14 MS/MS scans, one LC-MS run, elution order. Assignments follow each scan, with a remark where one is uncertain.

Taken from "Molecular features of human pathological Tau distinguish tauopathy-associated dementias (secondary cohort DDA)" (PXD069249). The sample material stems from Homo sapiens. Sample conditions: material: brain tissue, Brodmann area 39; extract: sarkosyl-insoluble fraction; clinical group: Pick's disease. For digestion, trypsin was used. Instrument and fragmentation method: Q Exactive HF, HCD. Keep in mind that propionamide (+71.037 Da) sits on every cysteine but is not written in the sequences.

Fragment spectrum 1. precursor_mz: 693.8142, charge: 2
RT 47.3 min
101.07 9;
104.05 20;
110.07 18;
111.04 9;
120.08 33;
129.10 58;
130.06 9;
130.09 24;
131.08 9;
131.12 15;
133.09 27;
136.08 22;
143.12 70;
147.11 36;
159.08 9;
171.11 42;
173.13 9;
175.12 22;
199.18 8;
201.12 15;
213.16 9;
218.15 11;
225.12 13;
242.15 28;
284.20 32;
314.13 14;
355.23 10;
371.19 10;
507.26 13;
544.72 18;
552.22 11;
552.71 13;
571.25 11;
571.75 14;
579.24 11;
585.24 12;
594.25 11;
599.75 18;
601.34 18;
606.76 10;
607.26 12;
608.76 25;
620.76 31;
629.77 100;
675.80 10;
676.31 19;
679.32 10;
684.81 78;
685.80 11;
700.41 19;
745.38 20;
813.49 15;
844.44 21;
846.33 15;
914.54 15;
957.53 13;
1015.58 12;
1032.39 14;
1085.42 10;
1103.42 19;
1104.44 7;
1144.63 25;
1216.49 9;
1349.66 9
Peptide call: GILAADESVGSMAK plus a calcium ion in place of two protons (+37.947 Da), site not determined (40%); alternatively other (60%)
Ion assignments: 684.81 is precursor-H2O²⁺ | 143.12 is a_2 | 129.10 is y_1-H2O | 171.11 is b_2 | 147.11 is y_1 | 284.20 is b_3 | 608.76 is y_12²⁺ | 130.09 is y_1-NH3 | 104.05 is M immonium | 1103.42 is y_11 | 599.75 is y_12-H2O²⁺ | 201.12 is y_2-NH3 | 1032.39 is y_10 | 552.22 is y_11²⁺ | 218.15 is y_2 | 579.24 is b_6 | 355.23 is b_4 | 1085.42 is y_11-H2O

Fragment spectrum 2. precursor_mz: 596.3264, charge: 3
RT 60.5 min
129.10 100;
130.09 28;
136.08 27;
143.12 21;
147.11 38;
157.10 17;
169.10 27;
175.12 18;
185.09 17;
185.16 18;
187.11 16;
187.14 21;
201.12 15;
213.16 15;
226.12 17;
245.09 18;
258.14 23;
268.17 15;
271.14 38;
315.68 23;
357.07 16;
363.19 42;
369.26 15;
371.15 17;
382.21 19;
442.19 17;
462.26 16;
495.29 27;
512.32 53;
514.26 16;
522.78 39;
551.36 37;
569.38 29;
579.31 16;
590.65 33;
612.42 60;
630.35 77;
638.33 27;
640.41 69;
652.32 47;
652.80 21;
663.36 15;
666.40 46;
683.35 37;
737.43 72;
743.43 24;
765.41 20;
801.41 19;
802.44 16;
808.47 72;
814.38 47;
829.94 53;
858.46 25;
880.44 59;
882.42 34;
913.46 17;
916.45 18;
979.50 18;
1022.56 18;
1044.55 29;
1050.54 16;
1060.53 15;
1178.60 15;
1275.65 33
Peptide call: KGVNLPGAAVDLPAVSEK plus a sodium ion in place of a proton (+21.982 Da), site not determined (90%)
Ion assignments: 129.10 is y_1-H2O | 630.35 is y_6 | 737.43 is b_8 | 808.47 is b_9 | 880.44 is y_8 | 512.32 is b_5 | 829.94 is y_17²⁺ | 666.40 is b_7 | 363.19 is y_3 | 522.78 is b_11²⁺ | 271.14 is internal GVN | 147.11 is y_1 | 1275.65 is y_13 | 590.65 is precursor-NH3³⁺ | 1044.55 is b_11 | 130.09 is y_1-NH3 | 638.33 is y_13²⁺ | 495.29 is b_5-NH3 | 169.10 is b_2-NH3 | 743.43 is y_7 | 258.14 is y_2-H2O | 315.68 is y_6²⁺ | 382.21 is b_4-NH3 | 979.50 is y_9 | 226.12 is internal PGA | 157.10 is internal GV | 579.31 is b_12²⁺ | 462.26 is y_4 | 1050.54 is y_10 | 514.26 is b_11-NH3²⁺ | 187.11 is internal VS | 1178.60 is y_12 | 268.17 is b_3-NH3 | 663.36 is b_14²⁺

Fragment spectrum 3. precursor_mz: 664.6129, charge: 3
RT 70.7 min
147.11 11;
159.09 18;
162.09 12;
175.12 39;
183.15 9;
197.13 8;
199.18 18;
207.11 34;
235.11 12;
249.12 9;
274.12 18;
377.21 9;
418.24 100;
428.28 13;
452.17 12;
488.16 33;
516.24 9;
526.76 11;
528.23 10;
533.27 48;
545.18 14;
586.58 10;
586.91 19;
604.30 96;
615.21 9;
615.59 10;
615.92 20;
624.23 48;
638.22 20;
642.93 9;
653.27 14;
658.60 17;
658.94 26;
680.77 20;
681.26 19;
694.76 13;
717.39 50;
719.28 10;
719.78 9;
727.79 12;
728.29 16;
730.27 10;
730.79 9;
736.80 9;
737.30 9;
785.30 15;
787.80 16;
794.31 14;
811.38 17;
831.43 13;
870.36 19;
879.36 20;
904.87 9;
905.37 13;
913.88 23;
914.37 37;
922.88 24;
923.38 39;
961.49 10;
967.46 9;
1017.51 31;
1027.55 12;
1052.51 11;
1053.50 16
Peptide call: FSGLDQCDGGWLADGSVR, carrying a calcium ion in place of two protons (+37.947 Da) at an undetermined site (90%)
Ion assignments: 418.24 is y_4 | 604.30 is y_6 | 717.39 is y_7 | 533.27 is y_5 | 175.12 is y_1 | 923.38 is y_17²⁺ iso1 | 914.37 is y_17-NH3²⁺ | 207.11 is a_2 | 1017.51 is y_10 | 658.94 is precursor-NH3³⁺ | 922.88 is y_17²⁺ | 913.88 is y_17-H2O²⁺ | 879.36 is y_16²⁺ | 870.36 is y_16-H2O²⁺ | 586.91 is y_16³⁺ iso1 | 274.12 is b_3-H2O | 159.09 is W immonium | 785.30 is y_14-H2O²⁺ | 794.31 is y_14²⁺ | 235.11 is b_2 | 586.58 is y_16³⁺ | 615.59 is y_17³⁺ | 516.24 is y_5-NH3

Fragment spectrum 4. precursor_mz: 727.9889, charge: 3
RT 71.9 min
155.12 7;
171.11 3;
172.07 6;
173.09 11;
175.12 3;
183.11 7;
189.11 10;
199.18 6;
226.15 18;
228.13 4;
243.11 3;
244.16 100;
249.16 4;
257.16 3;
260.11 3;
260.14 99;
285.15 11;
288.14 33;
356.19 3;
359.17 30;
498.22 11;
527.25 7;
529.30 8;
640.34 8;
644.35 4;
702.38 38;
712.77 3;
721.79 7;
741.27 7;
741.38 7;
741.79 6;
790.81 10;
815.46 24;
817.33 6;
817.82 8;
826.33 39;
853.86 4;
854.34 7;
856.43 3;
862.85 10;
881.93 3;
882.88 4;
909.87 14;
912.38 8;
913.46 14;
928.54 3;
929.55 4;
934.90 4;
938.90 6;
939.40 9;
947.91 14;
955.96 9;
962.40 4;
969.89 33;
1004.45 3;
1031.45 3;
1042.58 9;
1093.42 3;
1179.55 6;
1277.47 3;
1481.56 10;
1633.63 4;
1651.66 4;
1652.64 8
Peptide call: CIAVGESDGSIWNPDGIDPK + a potassium ion in place of a proton (+37.956 Da) (site open) (40%); alternatively other (60%)
Ion assignments: 244.16 is y_2 | 260.14 is a_2 | 288.14 is b_2 | 359.17 is b_3 | 226.15 is y_2-H2O | 947.91 is y_18²⁺ | 498.22 is internal PDGID | 862.85 is y_16²⁺ | 939.40 is y_18-NH3²⁺ | 912.38 is y_17²⁺ | 529.30 is y_5 | 854.34 is y_16-NH3²⁺ | 741.38 is y_7 | 938.90 is y_18-H2O²⁺ | 853.86 is y_16-H2O²⁺ | 228.13 is internal AVG | 171.11 is internal AV | 1004.45 is y_19²⁺

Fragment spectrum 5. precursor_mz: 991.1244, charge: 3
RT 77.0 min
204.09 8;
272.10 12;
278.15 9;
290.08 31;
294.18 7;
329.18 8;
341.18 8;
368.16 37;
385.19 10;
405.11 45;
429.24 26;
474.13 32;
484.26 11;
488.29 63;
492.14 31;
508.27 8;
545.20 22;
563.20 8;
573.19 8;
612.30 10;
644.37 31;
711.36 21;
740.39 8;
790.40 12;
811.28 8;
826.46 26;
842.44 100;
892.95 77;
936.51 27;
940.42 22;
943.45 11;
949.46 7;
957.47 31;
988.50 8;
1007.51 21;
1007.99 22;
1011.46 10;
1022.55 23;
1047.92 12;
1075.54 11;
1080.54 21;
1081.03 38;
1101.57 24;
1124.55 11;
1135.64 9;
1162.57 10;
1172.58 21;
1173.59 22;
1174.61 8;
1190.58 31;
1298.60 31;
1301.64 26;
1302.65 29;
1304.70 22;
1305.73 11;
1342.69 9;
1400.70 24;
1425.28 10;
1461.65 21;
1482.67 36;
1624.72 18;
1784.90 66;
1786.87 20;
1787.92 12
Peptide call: CDDSVGYFVEPCIVESKDPQEPIMK with an M+1 precursor (99%)
Ion assignments: 842.44 is y_7 | 892.95 is y_15²⁺ | 1784.90 is y_15 | 488.29 is y_4 | 405.11 is b_3 | 1081.03 is y_18²⁺ iso1 | 368.16 is internal GYF | 474.13 is b_4-H2O | 957.47 is y_8 | 492.14 is b_4 | 1190.58 is y_20²⁺ | 290.08 is b_2 | 1302.65 is y_11 iso1 | 1301.64 is y_11 | 1400.70 is y_12 | 1173.59 is y_10 iso1 | 1080.54 is y_18²⁺ | 1172.58 is y_10 | 272.10 is internal PC | 484.26 is internal PCIV | 385.19 is internal PCI | 278.15 is y_2 | 573.19 is b_5-H2O | 811.28 is b_7 | 341.18 is internal KDP

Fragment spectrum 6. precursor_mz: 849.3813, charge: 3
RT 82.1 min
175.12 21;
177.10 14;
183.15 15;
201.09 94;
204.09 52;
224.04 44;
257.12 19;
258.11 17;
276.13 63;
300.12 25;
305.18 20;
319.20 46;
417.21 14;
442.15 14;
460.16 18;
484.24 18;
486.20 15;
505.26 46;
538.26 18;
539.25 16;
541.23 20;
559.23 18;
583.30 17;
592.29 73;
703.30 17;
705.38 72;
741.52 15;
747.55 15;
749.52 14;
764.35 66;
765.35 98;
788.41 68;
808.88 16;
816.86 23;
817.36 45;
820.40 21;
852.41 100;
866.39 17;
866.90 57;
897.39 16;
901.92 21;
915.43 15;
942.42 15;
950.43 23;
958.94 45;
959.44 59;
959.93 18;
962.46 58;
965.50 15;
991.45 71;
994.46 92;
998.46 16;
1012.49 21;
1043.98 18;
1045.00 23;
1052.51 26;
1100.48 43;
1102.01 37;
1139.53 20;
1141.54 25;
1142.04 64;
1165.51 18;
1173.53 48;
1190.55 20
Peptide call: AEGSDVANAVLDGADCIM[+15.9949]LSGETAK, carrying a sodium ion in place of a proton (+21.982 Da) at an undetermined site (90%)
Ion assignments: 852.41 is y_8 | 201.09 is b_2 | 994.46 is y_19²⁺ | 592.29 is y_6 | 705.38 is y_7 | 788.41 is y_8-CH4SO | 1142.04 is y_23-CH4SO²⁺ iso1 | 959.44 is y_18²⁺ iso1 | 962.46 is y_19-CH4SO²⁺ | 1173.53 is y_23²⁺ | 505.26 is y_5 | 319.20 is y_3 | 958.94 is y_18²⁺ | 1141.54 is y_23-CH4SO²⁺ | 950.43 is y_18-NH3²⁺ | 816.86 is y_15²⁺ | 901.92 is y_17²⁺ | 541.23 is b_6-H2O | 1139.53 is y_10 | 257.12 is internal ANA | 559.23 is b_6 | 460.16 is b_5 | 1043.98 is y_20²⁺ | 258.11 is b_3 | 866.39 is y_16²⁺ | 897.39 is b_10-NH3 | 965.50 is y_9 | 442.15 is b_5-H2O

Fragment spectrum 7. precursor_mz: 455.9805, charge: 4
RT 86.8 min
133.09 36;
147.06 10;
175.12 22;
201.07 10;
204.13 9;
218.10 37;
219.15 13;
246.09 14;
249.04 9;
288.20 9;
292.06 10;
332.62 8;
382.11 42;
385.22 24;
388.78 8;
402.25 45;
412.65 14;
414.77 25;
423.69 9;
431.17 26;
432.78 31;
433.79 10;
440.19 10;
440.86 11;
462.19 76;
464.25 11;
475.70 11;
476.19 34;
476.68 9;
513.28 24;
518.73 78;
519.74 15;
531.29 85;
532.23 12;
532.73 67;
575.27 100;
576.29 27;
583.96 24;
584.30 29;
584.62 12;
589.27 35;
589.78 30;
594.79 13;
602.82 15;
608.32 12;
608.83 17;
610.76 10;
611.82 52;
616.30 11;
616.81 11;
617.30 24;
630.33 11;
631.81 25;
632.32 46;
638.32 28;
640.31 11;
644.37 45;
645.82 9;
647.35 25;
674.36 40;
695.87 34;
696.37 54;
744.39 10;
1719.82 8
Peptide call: no reliable match

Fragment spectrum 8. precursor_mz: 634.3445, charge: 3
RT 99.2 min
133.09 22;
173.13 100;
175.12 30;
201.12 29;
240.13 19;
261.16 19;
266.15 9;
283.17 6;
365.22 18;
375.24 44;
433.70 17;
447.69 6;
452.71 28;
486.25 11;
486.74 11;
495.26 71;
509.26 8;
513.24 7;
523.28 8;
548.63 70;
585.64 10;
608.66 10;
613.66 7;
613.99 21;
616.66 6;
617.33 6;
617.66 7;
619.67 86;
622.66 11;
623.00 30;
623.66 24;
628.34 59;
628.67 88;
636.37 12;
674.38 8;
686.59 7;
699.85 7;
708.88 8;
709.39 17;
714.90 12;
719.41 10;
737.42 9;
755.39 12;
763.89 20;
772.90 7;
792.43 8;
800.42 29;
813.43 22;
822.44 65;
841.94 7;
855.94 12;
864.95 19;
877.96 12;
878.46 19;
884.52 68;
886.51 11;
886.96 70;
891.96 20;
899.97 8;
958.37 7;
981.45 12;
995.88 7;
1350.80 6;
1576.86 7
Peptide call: no peptide assigned

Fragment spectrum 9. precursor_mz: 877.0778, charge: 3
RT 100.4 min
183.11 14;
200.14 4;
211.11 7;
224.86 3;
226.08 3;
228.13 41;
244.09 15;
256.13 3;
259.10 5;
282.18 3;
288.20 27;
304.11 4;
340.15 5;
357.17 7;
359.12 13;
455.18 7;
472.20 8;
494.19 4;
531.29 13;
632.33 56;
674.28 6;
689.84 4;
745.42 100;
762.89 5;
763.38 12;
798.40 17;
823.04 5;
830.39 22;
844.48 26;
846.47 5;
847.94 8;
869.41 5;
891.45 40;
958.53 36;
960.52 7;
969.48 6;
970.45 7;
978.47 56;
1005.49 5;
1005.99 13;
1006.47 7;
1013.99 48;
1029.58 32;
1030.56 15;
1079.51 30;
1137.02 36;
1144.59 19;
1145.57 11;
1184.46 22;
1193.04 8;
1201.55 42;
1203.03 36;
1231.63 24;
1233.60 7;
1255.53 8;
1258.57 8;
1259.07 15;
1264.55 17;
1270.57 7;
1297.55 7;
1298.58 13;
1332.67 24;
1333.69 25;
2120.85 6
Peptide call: none found

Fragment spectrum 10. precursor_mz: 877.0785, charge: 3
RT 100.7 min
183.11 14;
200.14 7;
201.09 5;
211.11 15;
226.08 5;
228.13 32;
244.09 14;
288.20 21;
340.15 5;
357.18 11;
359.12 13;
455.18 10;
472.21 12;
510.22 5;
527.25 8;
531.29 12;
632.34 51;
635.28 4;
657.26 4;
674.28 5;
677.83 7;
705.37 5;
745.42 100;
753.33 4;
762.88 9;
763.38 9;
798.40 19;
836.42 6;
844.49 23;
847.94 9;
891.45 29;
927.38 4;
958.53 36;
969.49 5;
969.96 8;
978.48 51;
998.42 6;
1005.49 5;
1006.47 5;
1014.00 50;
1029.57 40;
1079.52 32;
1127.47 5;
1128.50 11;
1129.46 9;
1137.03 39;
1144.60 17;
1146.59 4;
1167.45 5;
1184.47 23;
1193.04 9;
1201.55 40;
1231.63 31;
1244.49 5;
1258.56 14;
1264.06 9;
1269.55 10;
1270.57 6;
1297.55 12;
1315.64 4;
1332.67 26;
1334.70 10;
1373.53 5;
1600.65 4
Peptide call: unknown

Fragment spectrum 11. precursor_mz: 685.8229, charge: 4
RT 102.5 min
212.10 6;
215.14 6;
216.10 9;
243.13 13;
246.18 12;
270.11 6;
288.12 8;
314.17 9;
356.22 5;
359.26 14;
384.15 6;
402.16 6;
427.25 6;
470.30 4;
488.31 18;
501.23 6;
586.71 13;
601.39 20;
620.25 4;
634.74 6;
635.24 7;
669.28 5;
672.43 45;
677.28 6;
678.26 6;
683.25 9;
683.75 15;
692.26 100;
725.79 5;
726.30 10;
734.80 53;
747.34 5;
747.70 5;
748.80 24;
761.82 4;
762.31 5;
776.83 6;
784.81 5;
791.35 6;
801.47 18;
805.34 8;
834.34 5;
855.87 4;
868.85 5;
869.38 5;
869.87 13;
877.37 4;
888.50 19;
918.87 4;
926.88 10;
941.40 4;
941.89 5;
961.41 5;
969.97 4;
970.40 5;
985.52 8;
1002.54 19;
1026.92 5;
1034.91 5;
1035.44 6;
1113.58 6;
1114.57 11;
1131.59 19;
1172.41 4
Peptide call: DATNVGDEGGFAPNILENSEALELVK + a potassium ion in place of a proton (+37.956 Da) (site open) (90%)
Ion assignments: 672.43 is y_6 | 601.39 is y_5 | 1002.54 is y_9 | 1131.59 is y_10 | 888.50 is y_8 | 801.47 is y_7 | 488.31 is y_4 | 359.26 is y_3 | 246.18 is y_2 | 1114.57 is y_10-NH3 | 314.17 is internal EAL | 288.12 is b_3 | 985.52 is y_9-NH3 | 384.15 is b_4-H2O | 501.23 is b_5 | 402.16 is b_4 | 270.11 is b_3-H2O | 427.25 is internal ALEL | 1113.58 is y_10-H2O | 356.22 is internal ILE | 470.30 is y_4-H2O | 1172.41 is b_12

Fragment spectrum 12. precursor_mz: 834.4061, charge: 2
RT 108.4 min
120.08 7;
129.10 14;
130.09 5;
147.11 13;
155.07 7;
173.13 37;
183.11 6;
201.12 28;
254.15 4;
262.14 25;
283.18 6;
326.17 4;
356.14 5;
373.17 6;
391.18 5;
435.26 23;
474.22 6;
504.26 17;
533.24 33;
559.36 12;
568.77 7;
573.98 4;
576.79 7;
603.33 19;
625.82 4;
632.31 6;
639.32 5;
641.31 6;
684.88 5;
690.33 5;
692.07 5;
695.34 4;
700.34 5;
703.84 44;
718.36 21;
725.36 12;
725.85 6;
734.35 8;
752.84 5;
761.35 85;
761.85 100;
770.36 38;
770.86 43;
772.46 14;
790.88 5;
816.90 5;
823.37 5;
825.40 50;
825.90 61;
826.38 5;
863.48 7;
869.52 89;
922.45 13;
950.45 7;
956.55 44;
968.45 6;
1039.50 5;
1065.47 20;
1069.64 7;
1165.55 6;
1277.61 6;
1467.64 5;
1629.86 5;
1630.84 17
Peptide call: SLADELALVDVLEDK plus a calcium ion in place of two protons (+37.947 Da), site not determined (90%)
Ion assignments: 825.90 is precursor-NH3²⁺ | 825.40 is precursor-H2O²⁺ | 173.13 is a_2 | 201.12 is b_2 | 262.14 is y_2 | 1065.47 is b_10 | 603.33 is y_5 | 504.26 is y_4 | 129.10 is y_1-H2O | 147.11 is y_1 | 734.35 is y_13²⁺ | 576.79 is y_10²⁺ | 950.45 is y_8-H2O | 968.45 is y_8 | 641.31 is y_11²⁺ | 1277.61 is b_12 | 632.31 is y_11-H2O²⁺ | 373.17 is y_3-H2O | 183.11 is b_2-H2O | 130.09 is y_1-NH3 | 391.18 is y_3 | 1039.50 is y_9 | 790.88 is y_14²⁺ | 700.34 is b_7 | 254.15 is b_3-H2O

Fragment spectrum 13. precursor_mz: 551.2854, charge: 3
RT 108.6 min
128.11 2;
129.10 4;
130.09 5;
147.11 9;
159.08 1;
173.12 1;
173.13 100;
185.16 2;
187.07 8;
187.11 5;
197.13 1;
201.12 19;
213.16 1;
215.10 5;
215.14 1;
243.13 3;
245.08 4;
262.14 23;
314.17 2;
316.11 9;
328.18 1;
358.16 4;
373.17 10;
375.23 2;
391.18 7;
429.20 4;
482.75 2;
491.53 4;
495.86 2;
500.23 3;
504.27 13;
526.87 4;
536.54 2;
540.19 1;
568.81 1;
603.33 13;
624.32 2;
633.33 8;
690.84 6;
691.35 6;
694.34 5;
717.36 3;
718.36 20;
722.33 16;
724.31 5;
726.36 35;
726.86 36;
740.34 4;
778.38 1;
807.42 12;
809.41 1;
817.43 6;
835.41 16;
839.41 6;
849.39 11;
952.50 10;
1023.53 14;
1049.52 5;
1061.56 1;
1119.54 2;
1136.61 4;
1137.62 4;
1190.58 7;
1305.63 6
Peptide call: no confident match

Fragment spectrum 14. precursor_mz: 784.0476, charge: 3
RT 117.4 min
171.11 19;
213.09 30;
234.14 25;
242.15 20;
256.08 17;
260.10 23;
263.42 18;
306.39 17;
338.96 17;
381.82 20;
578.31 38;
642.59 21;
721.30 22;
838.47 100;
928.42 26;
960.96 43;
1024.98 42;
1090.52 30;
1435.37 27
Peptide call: VAMQDATAQMAMLQFISSGLSK and a sodium ion in place of a proton (+21.982 Da), position not fixed by the fragments (40%); alternatively other (60%)
Ion assignments: 838.47 is y_8 | 960.96 is y_18²⁺ | 1024.98 is y_19²⁺ | 578.31 is y_6 | 1090.52 is y_20²⁺ | 234.14 is y_2 | 260.10 is internal MQ | 721.30 is b_7-H2O | 242.15 is internal LQ | 171.11 is b_2